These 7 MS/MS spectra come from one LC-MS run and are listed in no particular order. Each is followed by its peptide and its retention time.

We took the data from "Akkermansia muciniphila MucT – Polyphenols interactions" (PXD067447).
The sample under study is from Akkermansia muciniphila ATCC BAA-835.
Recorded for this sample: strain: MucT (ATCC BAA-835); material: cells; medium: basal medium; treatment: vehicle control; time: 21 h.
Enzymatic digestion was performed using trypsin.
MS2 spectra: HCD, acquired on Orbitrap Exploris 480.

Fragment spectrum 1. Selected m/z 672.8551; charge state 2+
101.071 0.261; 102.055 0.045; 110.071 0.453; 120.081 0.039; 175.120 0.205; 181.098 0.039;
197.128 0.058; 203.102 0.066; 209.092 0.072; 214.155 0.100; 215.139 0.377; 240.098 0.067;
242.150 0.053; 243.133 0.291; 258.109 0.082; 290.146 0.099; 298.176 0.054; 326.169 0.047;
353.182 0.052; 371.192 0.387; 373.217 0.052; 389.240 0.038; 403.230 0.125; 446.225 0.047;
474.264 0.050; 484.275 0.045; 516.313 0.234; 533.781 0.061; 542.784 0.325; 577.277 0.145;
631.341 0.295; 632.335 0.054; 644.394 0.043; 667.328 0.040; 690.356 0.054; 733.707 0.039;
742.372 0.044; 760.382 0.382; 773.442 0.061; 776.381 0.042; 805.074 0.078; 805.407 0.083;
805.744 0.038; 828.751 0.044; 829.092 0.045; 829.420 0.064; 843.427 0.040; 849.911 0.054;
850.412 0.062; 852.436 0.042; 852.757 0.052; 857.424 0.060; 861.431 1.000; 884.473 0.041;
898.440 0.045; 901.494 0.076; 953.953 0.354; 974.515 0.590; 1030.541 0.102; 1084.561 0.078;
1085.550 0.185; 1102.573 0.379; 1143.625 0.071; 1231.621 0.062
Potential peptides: {"LEQLTEDLLDR": 0.99}
Interpreted peaks:
101.071 0.261 = immonium Q; 102.055 0.045 = immonium E; 110.071 0.453 = unknown; 120.081 0.039 = unknown; 175.120 0.205 = y1; 181.098 0.039 = unknown;
197.128 0.058 = unknown; 203.102 0.066 = unknown; 209.092 0.072 = unknown; 214.155 0.100 = QL-CO internal; 215.139 0.377 = a2; 240.098 0.067 = EQ-H2O internal;
242.150 0.053 = QL internal; 243.133 0.291 = b2; 258.109 0.082 = EQ internal; 290.146 0.099 = y2; 298.176 0.054 = unknown; 326.169 0.047 = unknown;
353.182 0.052 = b3-H2O; 371.192 0.387 = b3; 373.217 0.052 = unknown; 389.240 0.038 = unknown; 403.230 0.125 = y3; 446.225 0.047 = unknown;
474.264 0.050 = unknown; 484.275 0.045 = b4; 516.313 0.234 = y4; 533.781 0.061 = unknown; 542.784 0.325 = y9-H2O^2+; 577.277 0.145 = unknown;
631.341 0.295 = y5; 632.335 0.054 = unknown; 644.394 0.043 = unknown; 667.328 0.040 = unknown; 690.356 0.054 = unknown; 733.707 0.039 = unknown;
742.372 0.044 = y6-H2O; 760.382 0.382 = y6; 773.442 0.061 = unknown; 776.381 0.042 = unknown; 805.074 0.078 = unknown; 805.407 0.083 = unknown;
805.744 0.038 = unknown; 828.751 0.044 = unknown; 829.092 0.045 = unknown; 829.420 0.064 = unknown; 843.427 0.040 = y7-H2O; 849.911 0.054 = unknown;
850.412 0.062 = unknown; 852.436 0.042 = unknown; 852.757 0.052 = unknown; 857.424 0.060 = unknown; 861.431 1.000 = y7; 884.473 0.041 = unknown;
898.440 0.045 = unknown; 901.494 0.076 = unknown; 953.953 0.354 = unknown; 974.515 0.590 = y8; 1030.541 0.102 = unknown; 1084.561 0.078 = y9-H2O;
1085.550 0.185 = y9-NH3; 1102.573 0.379 = y9; 1143.625 0.071 = unknown; 1231.621 0.062 = y10
Probably mixed in: RPGSEAVHGIKTVSDVEELGHVDAALLCTPTR (5+, m/z 672.35): y3 373.217, y4 474.264, y5 577.277, y6 690.356
tR = 31.6 min

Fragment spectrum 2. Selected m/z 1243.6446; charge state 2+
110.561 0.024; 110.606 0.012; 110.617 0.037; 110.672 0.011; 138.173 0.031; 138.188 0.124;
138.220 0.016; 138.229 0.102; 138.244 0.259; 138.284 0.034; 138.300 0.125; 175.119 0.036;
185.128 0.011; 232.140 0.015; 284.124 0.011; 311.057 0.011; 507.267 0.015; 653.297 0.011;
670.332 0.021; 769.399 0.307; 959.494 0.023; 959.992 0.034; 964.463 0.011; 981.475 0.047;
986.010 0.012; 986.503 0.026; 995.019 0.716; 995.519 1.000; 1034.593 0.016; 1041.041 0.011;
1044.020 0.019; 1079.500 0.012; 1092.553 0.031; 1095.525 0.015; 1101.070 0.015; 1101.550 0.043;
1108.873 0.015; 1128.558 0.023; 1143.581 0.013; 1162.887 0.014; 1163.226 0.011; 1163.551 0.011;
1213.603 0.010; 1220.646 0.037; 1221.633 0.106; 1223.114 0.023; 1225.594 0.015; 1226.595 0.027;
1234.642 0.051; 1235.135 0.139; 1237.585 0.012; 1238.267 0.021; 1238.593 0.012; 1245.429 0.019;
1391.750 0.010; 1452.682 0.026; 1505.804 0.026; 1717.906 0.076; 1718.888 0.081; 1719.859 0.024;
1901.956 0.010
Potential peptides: {"ALTPDAPVLRGTAQNPDVYFQGR": 0.99}
Interpreted peaks:
110.561 0.024 = unknown; 110.606 0.012 = unknown; 110.617 0.037 = unknown; 110.672 0.011 = unknown; 138.173 0.031 = unknown; 138.188 0.124 = unknown;
138.220 0.016 = unknown; 138.229 0.102 = unknown; 138.244 0.259 = unknown; 138.284 0.034 = unknown; 138.300 0.125 = unknown; 175.119 0.036 = y1;
185.128 0.011 = b2; 232.140 0.015 = y2; 284.124 0.011 = PDA internal; 311.057 0.011 = unknown; 507.267 0.015 = y4; 653.297 0.011 = y5-NH3;
670.332 0.021 = y5; 769.399 0.307 = y6; 959.494 0.023 = y17^2+; 959.992 0.034 = y17^2+ isotope; 964.463 0.011 = y8-NH3; 981.475 0.047 = y8;
986.010 0.012 = y18-H2O^2+; 986.503 0.026 = y18-NH3^2+; 995.019 0.716 = y18^2+; 995.519 1.000 = y18^2+ isotope; 1034.593 0.016 = b10; 1041.041 0.011 = unknown;
1044.020 0.019 = y19-NH3^2+; 1079.500 0.012 = unknown; 1092.553 0.031 = y20-NH3^2+; 1095.525 0.015 = y9; 1101.070 0.015 = y20^2+; 1101.550 0.043 = unknown;
1108.873 0.015 = unknown; 1128.558 0.023 = unknown; 1143.581 0.013 = unknown; 1162.887 0.014 = unknown; 1163.226 0.011 = unknown; 1163.551 0.011 = unknown;
1213.603 0.010 = unknown; 1220.646 0.037 = unknown; 1221.633 0.106 = unknown; 1223.114 0.023 = unknown; 1225.594 0.015 = unknown; 1226.595 0.027 = unknown;
1234.642 0.051 = parent-H2O^2+; 1235.135 0.139 = parent-NH3^2+; 1237.585 0.012 = unknown; 1238.267 0.021 = unknown; 1238.593 0.012 = unknown; 1245.429 0.019 = unknown;
1391.750 0.010 = b14; 1452.682 0.026 = y13; 1505.804 0.026 = b15; 1717.906 0.076 = b17; 1718.888 0.081 = unknown; 1719.859 0.024 = unknown;
1901.956 0.010 = unknown
tR = 30.3 min

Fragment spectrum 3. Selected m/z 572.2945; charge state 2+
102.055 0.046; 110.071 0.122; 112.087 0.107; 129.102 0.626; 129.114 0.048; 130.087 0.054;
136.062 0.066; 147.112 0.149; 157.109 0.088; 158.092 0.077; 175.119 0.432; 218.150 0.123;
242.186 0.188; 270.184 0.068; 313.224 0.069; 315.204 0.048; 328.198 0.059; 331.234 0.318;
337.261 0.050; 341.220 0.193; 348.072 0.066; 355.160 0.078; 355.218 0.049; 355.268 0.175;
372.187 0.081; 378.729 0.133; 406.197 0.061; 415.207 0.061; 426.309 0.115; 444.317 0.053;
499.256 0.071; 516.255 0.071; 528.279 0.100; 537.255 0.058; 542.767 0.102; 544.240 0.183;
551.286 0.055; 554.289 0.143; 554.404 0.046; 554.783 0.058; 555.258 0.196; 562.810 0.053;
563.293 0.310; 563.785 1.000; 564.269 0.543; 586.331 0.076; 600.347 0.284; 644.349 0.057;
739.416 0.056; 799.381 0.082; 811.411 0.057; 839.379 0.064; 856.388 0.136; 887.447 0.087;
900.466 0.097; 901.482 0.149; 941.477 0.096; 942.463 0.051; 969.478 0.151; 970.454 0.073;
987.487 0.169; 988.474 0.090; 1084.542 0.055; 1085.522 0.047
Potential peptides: {"RSGNEPSAGIR": 0.90}
Interpreted peaks:
102.055 0.046 = immonium E; 110.071 0.122 = unknown; 112.087 0.107 = immonium R-NH3; 129.102 0.626 = unknown; 129.114 0.048 = a1; 130.087 0.054 = unknown;
136.062 0.066 = unknown; 147.112 0.149 = unknown; 157.109 0.088 = y1-H2O; 158.092 0.077 = y1-NH3; 175.119 0.432 = y1; 218.150 0.123 = unknown;
242.186 0.188 = unknown; 270.184 0.068 = unknown; 313.224 0.069 = unknown; 315.204 0.048 = unknown; 328.198 0.059 = y3-NH3; 331.234 0.318 = unknown;
337.261 0.050 = unknown; 341.220 0.193 = unknown; 348.072 0.066 = unknown; 355.160 0.078 = unknown; 355.218 0.049 = unknown; 355.268 0.175 = unknown;
372.187 0.081 = unknown; 378.729 0.133 = unknown; 406.197 0.061 = unknown; 415.207 0.061 = b4; 426.309 0.115 = unknown; 444.317 0.053 = unknown;
499.256 0.071 = unknown; 516.255 0.071 = a5; 528.279 0.100 = unknown; 537.255 0.058 = unknown; 542.767 0.102 = unknown; 544.240 0.183 = b5;
551.286 0.055 = unknown; 554.289 0.143 = unknown; 554.404 0.046 = unknown; 554.783 0.058 = unknown; 555.258 0.196 = unknown; 562.810 0.053 = unknown;
563.293 0.310 = parent-H2O^2+; 563.785 1.000 = parent-NH3^2+; 564.269 0.543 = unknown; 586.331 0.076 = unknown; 600.347 0.284 = y6; 644.349 0.057 = unknown;
739.416 0.056 = unknown; 799.381 0.082 = b8; 811.411 0.057 = unknown; 839.379 0.064 = b9-NH3; 856.388 0.136 = b9; 887.447 0.087 = unknown;
900.466 0.097 = y9; 901.482 0.149 = unknown; 941.477 0.096 = a10; 942.463 0.051 = unknown; 969.478 0.151 = b10; 970.454 0.073 = y10-NH3;
987.487 0.169 = y10; 988.474 0.090 = unknown; 1084.542 0.055 = unknown; 1085.522 0.047 = unknown
tR = 8.0 min

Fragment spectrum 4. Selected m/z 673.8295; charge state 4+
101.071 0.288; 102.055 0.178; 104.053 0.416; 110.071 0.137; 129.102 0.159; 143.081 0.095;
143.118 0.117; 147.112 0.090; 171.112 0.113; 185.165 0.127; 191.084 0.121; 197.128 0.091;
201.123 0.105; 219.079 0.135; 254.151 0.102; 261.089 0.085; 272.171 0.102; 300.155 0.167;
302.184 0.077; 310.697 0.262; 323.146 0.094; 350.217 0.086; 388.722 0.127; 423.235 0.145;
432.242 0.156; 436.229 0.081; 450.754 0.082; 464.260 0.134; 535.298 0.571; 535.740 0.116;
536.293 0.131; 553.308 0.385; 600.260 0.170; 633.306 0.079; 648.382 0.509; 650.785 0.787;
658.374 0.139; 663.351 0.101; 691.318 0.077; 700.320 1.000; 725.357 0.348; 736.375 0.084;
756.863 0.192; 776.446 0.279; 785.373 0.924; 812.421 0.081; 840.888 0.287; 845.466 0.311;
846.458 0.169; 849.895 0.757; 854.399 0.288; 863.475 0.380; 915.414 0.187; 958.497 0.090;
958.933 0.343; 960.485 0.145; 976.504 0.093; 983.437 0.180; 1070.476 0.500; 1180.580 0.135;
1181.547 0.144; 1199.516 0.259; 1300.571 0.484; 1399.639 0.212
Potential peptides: {"LVHNALQSMEGIVTESEEGDSRYK": 0.99}
Interpreted peaks:
101.071 0.288 = immonium Q; 102.055 0.178 = immonium E; 104.053 0.416 = immonium M; 110.071 0.137 = immonium H; 129.102 0.159 = y1-H2O; 143.081 0.095 = unknown;
143.118 0.117 = GI-CO internal; 147.112 0.090 = y1; 171.112 0.113 = GI internal; 185.165 0.127 = a2; 191.084 0.121 = SM-CO internal; 197.128 0.091 = unknown;
201.123 0.105 = VT internal; 219.079 0.135 = SM internal; 254.151 0.102 = unknown; 261.089 0.085 = ME internal; 272.171 0.102 = unknown; 300.155 0.167 = EGI internal;
302.184 0.077 = unknown; 310.697 0.262 = unknown; 323.146 0.094 = HNA internal; 350.217 0.086 = b3; 388.722 0.127 = b7^2+; 423.235 0.145 = b8-H2O^2+;
432.242 0.156 = b8^2+; 436.229 0.081 = HNAL internal; 450.754 0.082 = unknown; 464.260 0.134 = b4; 535.298 0.571 = b5; 535.740 0.116 = y9^2+;
536.293 0.131 = unknown; 553.308 0.385 = y4; 600.260 0.170 = y10^2+; 633.306 0.079 = unknown; 648.382 0.509 = b6; 650.785 0.787 = y11^2+;
658.374 0.139 = unknown; 663.351 0.101 = unknown; 691.318 0.077 = y12-H2O^2+; 700.320 1.000 = y12^2+; 725.357 0.348 = y6; 736.375 0.084 = unknown;
756.863 0.192 = y13^2+; 776.446 0.279 = b7; 785.373 0.924 = y14^2+; 812.421 0.081 = unknown; 840.888 0.287 = y15-H2O^2+; 845.466 0.311 = b8-H2O;
846.458 0.169 = b8-NH3; 849.895 0.757 = y15^2+; 854.399 0.288 = y7; 863.475 0.380 = b8; 915.414 0.187 = y16^2+; 958.497 0.090 = unknown;
958.933 0.343 = y17^2+; 960.485 0.145 = unknown; 976.504 0.093 = b9-H2O; 983.437 0.180 = y8; 1070.476 0.500 = y9; 1180.580 0.135 = b11;
1181.547 0.144 = unknown; 1199.516 0.259 = y10; 1300.571 0.484 = y11; 1399.639 0.212 = y12
tR = 32.9 min

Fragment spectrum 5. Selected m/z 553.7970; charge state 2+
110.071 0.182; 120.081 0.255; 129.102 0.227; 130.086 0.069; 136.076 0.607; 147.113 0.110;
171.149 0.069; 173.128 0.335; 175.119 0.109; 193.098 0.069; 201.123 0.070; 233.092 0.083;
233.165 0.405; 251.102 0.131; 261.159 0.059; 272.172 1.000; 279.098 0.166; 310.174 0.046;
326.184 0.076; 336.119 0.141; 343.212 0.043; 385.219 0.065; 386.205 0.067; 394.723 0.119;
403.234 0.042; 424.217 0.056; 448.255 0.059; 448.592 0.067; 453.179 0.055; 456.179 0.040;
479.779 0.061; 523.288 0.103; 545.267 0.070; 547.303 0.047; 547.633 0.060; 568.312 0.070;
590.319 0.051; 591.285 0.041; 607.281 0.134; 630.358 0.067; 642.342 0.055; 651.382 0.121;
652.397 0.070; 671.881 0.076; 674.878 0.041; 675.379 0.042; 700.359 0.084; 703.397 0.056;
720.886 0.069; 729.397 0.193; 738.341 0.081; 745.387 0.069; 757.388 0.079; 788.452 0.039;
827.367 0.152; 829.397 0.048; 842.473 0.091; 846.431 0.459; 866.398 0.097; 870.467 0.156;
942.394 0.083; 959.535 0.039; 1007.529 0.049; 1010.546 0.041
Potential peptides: {"FITDNIQQK": 0.99}
Interpreted peaks:
110.071 0.182 = unknown; 120.081 0.255 = immonium F; 129.102 0.227 = y1-H2O; 130.086 0.069 = y1-NH3; 136.076 0.607 = unknown; 147.113 0.110 = y1;
171.149 0.069 = unknown; 173.128 0.335 = unknown; 175.119 0.109 = unknown; 193.098 0.069 = unknown; 201.123 0.070 = unknown; 233.092 0.083 = unknown;
233.165 0.405 = a2; 251.102 0.131 = unknown; 261.159 0.059 = b2; 272.172 1.000 = unknown; 279.098 0.166 = unknown; 310.174 0.046 = unknown;
326.184 0.076 = unknown; 336.119 0.141 = unknown; 343.212 0.043 = unknown; 385.219 0.065 = y3-H2O; 386.205 0.067 = y3-NH3; 394.723 0.119 = unknown;
403.234 0.042 = y3; 424.217 0.056 = unknown; 448.255 0.059 = unknown; 448.592 0.067 = unknown; 453.179 0.055 = unknown; 456.179 0.040 = unknown;
479.779 0.061 = unknown; 523.288 0.103 = unknown; 545.267 0.070 = unknown; 547.303 0.047 = unknown; 547.633 0.060 = unknown; 568.312 0.070 = unknown;
590.319 0.051 = unknown; 591.285 0.041 = b5; 607.281 0.134 = unknown; 630.358 0.067 = y5; 642.342 0.055 = unknown; 651.382 0.121 = unknown;
652.397 0.070 = unknown; 671.881 0.076 = unknown; 674.878 0.041 = unknown; 675.379 0.042 = unknown; 700.359 0.084 = unknown; 703.397 0.056 = unknown;
720.886 0.069 = unknown; 729.397 0.193 = unknown; 738.341 0.081 = unknown; 745.387 0.069 = y6; 757.388 0.079 = unknown; 788.452 0.039 = unknown;
827.367 0.152 = unknown; 829.397 0.048 = y7-NH3; 842.473 0.091 = unknown; 846.431 0.459 = y7; 866.398 0.097 = unknown; 870.467 0.156 = unknown;
942.394 0.083 = unknown; 959.535 0.039 = unknown; 1007.529 0.049 = unknown; 1010.546 0.041 = unknown
Probably mixed in: SLDLRDGIHKVNYK (3+, m/z 553.31): b2 201.123, y2 310.174, y3 424.217, y4 523.288, y5 651.382, b6 700.359, b7 757.388, b8 870.467, b9 1007.529
tR = 18.7 min

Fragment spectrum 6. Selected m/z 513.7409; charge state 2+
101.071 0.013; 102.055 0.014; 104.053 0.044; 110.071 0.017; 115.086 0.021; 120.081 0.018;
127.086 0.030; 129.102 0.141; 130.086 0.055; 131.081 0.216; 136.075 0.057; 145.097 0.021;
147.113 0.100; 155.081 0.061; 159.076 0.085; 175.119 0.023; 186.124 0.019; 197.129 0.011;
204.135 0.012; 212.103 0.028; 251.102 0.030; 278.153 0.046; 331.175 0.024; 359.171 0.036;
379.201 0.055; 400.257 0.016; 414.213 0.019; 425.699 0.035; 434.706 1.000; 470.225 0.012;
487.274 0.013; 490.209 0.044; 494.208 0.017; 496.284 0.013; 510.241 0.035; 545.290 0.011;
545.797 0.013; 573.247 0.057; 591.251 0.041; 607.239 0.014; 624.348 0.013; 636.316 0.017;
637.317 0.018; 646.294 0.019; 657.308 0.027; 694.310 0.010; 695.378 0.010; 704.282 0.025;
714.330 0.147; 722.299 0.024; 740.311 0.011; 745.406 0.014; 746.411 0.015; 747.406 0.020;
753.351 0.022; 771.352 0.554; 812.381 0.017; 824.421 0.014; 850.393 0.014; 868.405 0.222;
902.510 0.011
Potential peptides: {"SAPGGFMTMK": 0.99}
Interpreted peaks:
101.071 0.013 = unknown; 102.055 0.014 = unknown; 104.053 0.044 = immonium M; 110.071 0.017 = unknown; 115.086 0.021 = unknown; 120.081 0.018 = immonium F;
127.086 0.030 = PG-CO internal; 129.102 0.141 = y1-H2O; 130.086 0.055 = y1-NH3; 131.081 0.216 = a2; 136.075 0.057 = unknown; 145.097 0.021 = unknown;
147.113 0.100 = y1; 155.081 0.061 = PG internal; 159.076 0.085 = b2; 175.119 0.023 = unknown; 186.124 0.019 = unknown; 197.129 0.011 = unknown;
204.135 0.012 = unknown; 212.103 0.028 = PGG internal; 251.102 0.030 = unknown; 278.153 0.046 = y2; 331.175 0.024 = unknown; 359.171 0.036 = PGGF internal;
379.201 0.055 = y3; 400.257 0.016 = unknown; 414.213 0.019 = unknown; 425.699 0.035 = y8-H2O^2+; 434.706 1.000 = y8^2+; 470.225 0.012 = y9^2+;
487.274 0.013 = unknown; 490.209 0.044 = PGGFM internal; 494.208 0.017 = unknown; 496.284 0.013 = unknown; 510.241 0.035 = y4; 545.290 0.011 = unknown;
545.797 0.013 = unknown; 573.247 0.057 = unknown; 591.251 0.041 = unknown; 607.239 0.014 = unknown; 624.348 0.013 = unknown; 636.316 0.017 = unknown;
637.317 0.018 = unknown; 646.294 0.019 = unknown; 657.308 0.027 = y5; 694.310 0.010 = unknown; 695.378 0.010 = unknown; 704.282 0.025 = unknown;
714.330 0.147 = y6; 722.299 0.024 = unknown; 740.311 0.011 = unknown; 745.406 0.014 = unknown; 746.411 0.015 = unknown; 747.406 0.020 = unknown;
753.351 0.022 = unknown; 771.352 0.554 = y7; 812.381 0.017 = unknown; 824.421 0.014 = unknown; 850.393 0.014 = y8-H2O; 868.405 0.222 = y8;
902.510 0.011 = unknown
tR = 24.1 min

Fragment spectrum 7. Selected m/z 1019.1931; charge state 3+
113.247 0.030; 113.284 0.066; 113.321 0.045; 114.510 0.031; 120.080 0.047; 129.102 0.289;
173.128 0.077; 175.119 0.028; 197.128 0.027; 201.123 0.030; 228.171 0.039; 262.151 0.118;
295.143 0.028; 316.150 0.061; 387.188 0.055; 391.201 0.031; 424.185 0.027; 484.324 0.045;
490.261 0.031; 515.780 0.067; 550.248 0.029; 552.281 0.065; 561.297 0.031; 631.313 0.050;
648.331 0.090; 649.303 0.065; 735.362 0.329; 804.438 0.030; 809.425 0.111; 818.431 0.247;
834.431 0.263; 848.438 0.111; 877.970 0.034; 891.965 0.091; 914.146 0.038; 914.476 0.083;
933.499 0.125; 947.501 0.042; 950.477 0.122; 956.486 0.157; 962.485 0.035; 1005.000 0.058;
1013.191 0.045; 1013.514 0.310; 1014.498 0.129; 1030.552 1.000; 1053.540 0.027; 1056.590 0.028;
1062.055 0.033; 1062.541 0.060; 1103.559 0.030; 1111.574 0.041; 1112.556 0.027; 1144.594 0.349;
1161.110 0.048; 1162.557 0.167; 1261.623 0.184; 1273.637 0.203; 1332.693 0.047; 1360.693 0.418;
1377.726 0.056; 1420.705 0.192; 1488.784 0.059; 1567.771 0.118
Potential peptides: {"SLDAYLRMPDVVKFFENPVVSSAVESR": 0.99}
Interpreted peaks:
113.247 0.030 = unknown; 113.284 0.066 = unknown; 113.321 0.045 = unknown; 114.510 0.031 = unknown; 120.080 0.047 = immonium F; 129.102 0.289 = unknown;
173.128 0.077 = a2; 175.119 0.028 = y1; 197.128 0.027 = PV internal; 201.123 0.030 = b2; 228.171 0.039 = VK internal; 262.151 0.118 = y2;
295.143 0.028 = FF internal; 316.150 0.061 = b3; 387.188 0.055 = b4; 391.201 0.031 = unknown; 424.185 0.027 = FFE internal; 484.324 0.045 = unknown;
490.261 0.031 = y4; 515.780 0.067 = y10^2+; 550.248 0.029 = b5; 552.281 0.065 = KFFE internal; 561.297 0.031 = y5; 631.313 0.050 = b11^2+;
648.331 0.090 = y6; 649.303 0.065 = unknown; 735.362 0.329 = y7; 804.438 0.030 = unknown; 809.425 0.111 = b14-H2O^2+; 818.431 0.247 = b14^2+;
834.431 0.263 = y8; 848.438 0.111 = y15^2+; 877.970 0.034 = unknown; 891.965 0.091 = b15^2+; 914.146 0.038 = y24^3+; 914.476 0.083 = y24^3+ isotope;
933.499 0.125 = y9; 947.501 0.042 = y17^2+; 950.477 0.122 = b8; 956.486 0.157 = b16^2+; 962.485 0.035 = unknown; 1005.000 0.058 = b17-NH3^2+;
1013.191 0.045 = parent-H2O^3+; 1013.514 0.310 = b17^2+; 1014.498 0.129 = unknown; 1030.552 1.000 = y10; 1053.540 0.027 = y19^2+; 1056.590 0.028 = unknown;
1062.055 0.033 = unknown; 1062.541 0.060 = unknown; 1103.559 0.030 = unknown; 1111.574 0.041 = b19^2+; 1112.556 0.027 = unknown; 1144.594 0.349 = y11;
1161.110 0.048 = b20^2+; 1162.557 0.167 = b10; 1261.623 0.184 = b11; 1273.637 0.203 = y12; 1332.693 0.047 = a12; 1360.693 0.418 = b12;
1377.726 0.056 = unknown; 1420.705 0.192 = y13; 1488.784 0.059 = b13; 1567.771 0.118 = y14
tR = 49.8 min